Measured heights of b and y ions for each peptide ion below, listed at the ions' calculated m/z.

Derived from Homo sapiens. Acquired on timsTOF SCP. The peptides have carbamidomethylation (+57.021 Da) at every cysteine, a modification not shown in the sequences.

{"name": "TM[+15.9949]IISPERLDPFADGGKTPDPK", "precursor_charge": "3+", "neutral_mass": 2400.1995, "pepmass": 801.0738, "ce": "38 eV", "masses": [244.166,249.090,362.174,456.245,472.747,475.258,562.291,586.803,615.312,744.382,799.431,801.895,914.458,920.465,944.487,963.981,973.488,985.495,1020.523,1022.014,1077.066,1079.528,1132.563,1172.598,1229.616], "heights": [100,58,46,87,89,46,68,59,52,55,49,76,26,30,48,36,95,35,46,39,60,61,42,28,22], "assignment": ["y2","b2","b3","y4","b8(2+)","b4","b5","b10(2+)","y12(2+)","b13(2+)","y8","b14(2+)","y9","y17(2+)","b8","y18(2+)","b18(2+)","y10","y19(2+)","b19(2+)","y20(2+)","b20(2+)","y11","b10","y12"]}

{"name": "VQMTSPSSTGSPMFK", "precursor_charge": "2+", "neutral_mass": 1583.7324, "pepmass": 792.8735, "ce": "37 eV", "masses": [228.134,294.181,359.175,425.222,460.222,522.274,547.254,609.307,644.307,666.328,731.339,767.376,854.408,919.419,941.440,1038.492,1063.472,1125.525,1226.572,1357.613], "heights": [48,54,60,24,82,88,22,33,39,27,37,31,27,41,4,100,5,33,24,29], "assignment": ["b2","y2","b3","y3","b4","y4","b5","y5","b6","y6","b7","y7","y8","b9","y9","y10","b11","y11","y12","y13"]}

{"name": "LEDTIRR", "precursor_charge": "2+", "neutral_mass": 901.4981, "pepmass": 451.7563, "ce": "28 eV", "masses": [243.134,331.220,358.161,444.304,459.209,545.352,660.379,728.394,789.421], "heights": [100,4,44,62,32,34,85,49,85], "assignment": ["b2","y2","b3","y3","b4","y4","y5","b6","y6"]}

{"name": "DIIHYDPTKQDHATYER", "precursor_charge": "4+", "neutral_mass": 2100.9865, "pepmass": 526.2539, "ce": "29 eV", "masses": [379.179,388.688,446.201,467.225,479.261,510.231,568.273,574.278,624.802,639.310,642.325,663.820,673.328,730.842,732.349,757.352,776.369,812.374,891.396,1019.454], "heights": [100,69,27,33,33,47,42,79,70,40,50,52,33,75,41,65,33,77,37,26], "assignment": ["b6(2+)","y6(2+)","y7(2+)","y3","b4","y8(2+)","y4","y9(2+)","y10(2+)","y5","b5","b11(2+)","y11(2+)","y12(2+)","b12(2+)","b6","y6","y13(2+)","y7","y8"]}

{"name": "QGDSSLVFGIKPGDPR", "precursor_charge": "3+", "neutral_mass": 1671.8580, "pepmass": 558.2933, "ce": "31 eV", "masses": [272.172,301.114,335.188,387.199,388.146,420.240,493.775,541.273,543.309,588.262,599.851,643.367,669.368,686.883,772.907,782.452,839.473,891.421,986.542,1085.610], "heights": [100,38,46,30,28,45,25,23,51,38,36,29,21,41,38,13,39,37,21,18], "assignment": ["y2","b3","y6(2+)","y3","b4","y8(2+)","y9(2+)","y5","y10(2+)","b6","y11(2+)","y12(2+)","y6","y13(2+)","y15(2+)","y7","y8","b9","y9","y10"]}

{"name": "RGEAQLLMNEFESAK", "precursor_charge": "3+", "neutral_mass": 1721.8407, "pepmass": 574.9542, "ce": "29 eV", "masses": [271.638,305.182,328.180,343.172,384.722,412.693,414.210,434.225,450.242,478.213,534.755,542.268,571.785,581.293,591.297,655.352,709.840,710.336,768.436,824.378,899.477,955.419,1013.520,1068.503,1142.562], "heights": [57,36,51,18,41,40,32,28,56,48,44,100,55,23,46,64,8,39,22,71,29,20,19,8,24], "assignment": ["b5(2+)","y3","b6(2+)","b3","b7(2+)","y7(2+)","b4","y4","b8(2+)","y8(2+)","y9(2+)","b5","b10(2+)","y5","y10(2+)","b6","b12(2+)","y6","b7","y7","b8","y8","b9","y9","b10"]}

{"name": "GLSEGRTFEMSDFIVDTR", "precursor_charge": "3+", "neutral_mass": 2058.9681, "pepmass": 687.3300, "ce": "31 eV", "masses": [276.167,391.194,489.238,490.262,554.758,603.346,655.788,729.322,750.414,848.426,865.441,945.439,952.473,977.469,1195.541], "heights": [49,100,78,55,82,43,31,40,32,55,37,29,35,34,29], "assignment": ["y2","y3","b9(2+)","y4","b10(2+)","y5","b12(2+)","b13(2+)","y6","b8","y7","y16(2+)","y8","b9","b11"]}